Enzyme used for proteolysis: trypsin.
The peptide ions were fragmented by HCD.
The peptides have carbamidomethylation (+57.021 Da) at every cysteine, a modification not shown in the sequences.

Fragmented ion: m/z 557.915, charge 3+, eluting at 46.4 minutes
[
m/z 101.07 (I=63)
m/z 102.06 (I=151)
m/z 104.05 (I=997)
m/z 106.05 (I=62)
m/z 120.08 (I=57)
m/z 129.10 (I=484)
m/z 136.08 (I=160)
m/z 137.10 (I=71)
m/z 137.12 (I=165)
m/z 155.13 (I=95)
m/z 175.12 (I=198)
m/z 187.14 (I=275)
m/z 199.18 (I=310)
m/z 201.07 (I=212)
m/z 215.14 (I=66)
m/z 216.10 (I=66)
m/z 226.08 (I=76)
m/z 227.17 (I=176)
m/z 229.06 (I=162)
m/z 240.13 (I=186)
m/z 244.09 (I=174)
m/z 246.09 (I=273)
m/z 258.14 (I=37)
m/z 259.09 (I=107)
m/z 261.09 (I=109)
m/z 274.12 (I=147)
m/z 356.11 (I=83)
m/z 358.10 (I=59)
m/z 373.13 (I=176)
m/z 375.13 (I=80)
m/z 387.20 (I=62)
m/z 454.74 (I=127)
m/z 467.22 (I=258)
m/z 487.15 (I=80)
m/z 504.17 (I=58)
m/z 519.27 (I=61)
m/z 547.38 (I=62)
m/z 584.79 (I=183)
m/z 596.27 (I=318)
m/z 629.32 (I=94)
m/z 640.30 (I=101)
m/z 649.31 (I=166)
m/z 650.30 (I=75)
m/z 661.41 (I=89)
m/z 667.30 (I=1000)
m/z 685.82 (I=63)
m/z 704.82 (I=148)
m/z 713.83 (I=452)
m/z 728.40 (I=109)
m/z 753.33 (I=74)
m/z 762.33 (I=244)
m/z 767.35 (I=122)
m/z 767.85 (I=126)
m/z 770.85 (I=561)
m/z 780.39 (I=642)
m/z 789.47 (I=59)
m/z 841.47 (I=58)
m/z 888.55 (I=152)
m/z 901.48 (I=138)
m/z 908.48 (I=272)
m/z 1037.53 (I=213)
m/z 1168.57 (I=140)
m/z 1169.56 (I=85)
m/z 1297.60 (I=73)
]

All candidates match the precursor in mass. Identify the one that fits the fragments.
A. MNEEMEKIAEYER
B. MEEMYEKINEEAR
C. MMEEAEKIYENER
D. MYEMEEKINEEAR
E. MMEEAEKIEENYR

Result: A, MNEEMEKIAEYER.

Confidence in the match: very high, 99%
Identified fragments: immonium E 102.06, immonium M 104.05, immonium Y 136.08, y1 175.12, int. NE-CO 216.10, int. NE-H2O 226.08, b2-NH3 229.06, int. EK-H2O 240.13, int. NE 244.09, b2 246.09, int. EK 258.14, int. EE 259.09, int. EM 261.09, b3-NH3 358.10, int. NEE 373.13, b3 375.13, y7^2+ 454.74, y3 467.22, b4-NH3 487.15, b4 504.17, y8^2+ 519.27, y9^2+ 584.79, y4 596.27, y10-H2O^2+ 640.30, y10^2+ 649.31, y5 667.30, y11-H2O^2+ 704.82, y11^2+ 713.83, y12-NH3^2+ 762.33, y12^2+ 770.85, y6 780.39, y7 908.48, y8 1037.53, y10 1297.60